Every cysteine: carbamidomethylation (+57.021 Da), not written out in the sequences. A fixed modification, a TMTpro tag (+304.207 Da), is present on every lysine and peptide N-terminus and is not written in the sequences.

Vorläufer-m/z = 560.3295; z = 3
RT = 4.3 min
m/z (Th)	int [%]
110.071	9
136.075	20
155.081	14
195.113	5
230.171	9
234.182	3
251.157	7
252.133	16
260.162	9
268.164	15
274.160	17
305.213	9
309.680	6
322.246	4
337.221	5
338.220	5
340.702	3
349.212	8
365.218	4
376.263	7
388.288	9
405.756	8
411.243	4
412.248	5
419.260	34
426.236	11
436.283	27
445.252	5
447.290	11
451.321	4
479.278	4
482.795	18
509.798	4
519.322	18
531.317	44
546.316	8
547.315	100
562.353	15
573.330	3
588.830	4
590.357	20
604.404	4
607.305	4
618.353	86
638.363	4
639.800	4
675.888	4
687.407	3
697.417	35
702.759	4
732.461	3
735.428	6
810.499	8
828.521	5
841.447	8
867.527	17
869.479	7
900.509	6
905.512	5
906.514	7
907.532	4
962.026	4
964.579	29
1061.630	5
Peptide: NQAPPGLYT[-18.0106]K
P(correct): 90%
Molecular formula: C65[13C]14H125N15[15N]4O20 | Calculated mass: 1677.9699 Da | Error: -1.9 ppm | Bond coverage: 8 of 9 | Source protein: Argininosuccinate synthase (ASS1, P00966) | Organism: Homo sapiens | Measured neutral mass: 1677.967 Da
Fragment matches:
mz,ion
136.08,immonium Y
155.08,internal PG
195.11,internal PP
252.13,internal PPG
268.16,internal PGL
305.21,tag ion
340.70,y_3-NH3^2+
349.21,y_3^2+
365.22,internal PPGL
405.76,y_4^2+
419.26,b_1
451.32,y_1
482.80,y_6^2+
519.32,a_2
531.32,y_7^2+
547.32,b_2
590.36,a_3
618.35,b_3
697.42,y_3
810.50,y_4
867.53,y_5
869.48,b_6
964.58,y_6
1061.63,y_7

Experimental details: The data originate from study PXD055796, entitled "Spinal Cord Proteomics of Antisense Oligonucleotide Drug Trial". The sample was prepared from Homo sapiens. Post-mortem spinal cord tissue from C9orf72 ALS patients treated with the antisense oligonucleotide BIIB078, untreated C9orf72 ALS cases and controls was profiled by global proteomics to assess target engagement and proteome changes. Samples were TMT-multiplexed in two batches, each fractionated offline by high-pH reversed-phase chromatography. Sample details: run type: fraction series; material: spinal cord tissue; extract: high-pH reversed-phase peptide fraction; fraction: 05. Enzyme used for proteolysis: trypsin. Acquisition details: instrument Orbitrap Astral, fragmentation HCD.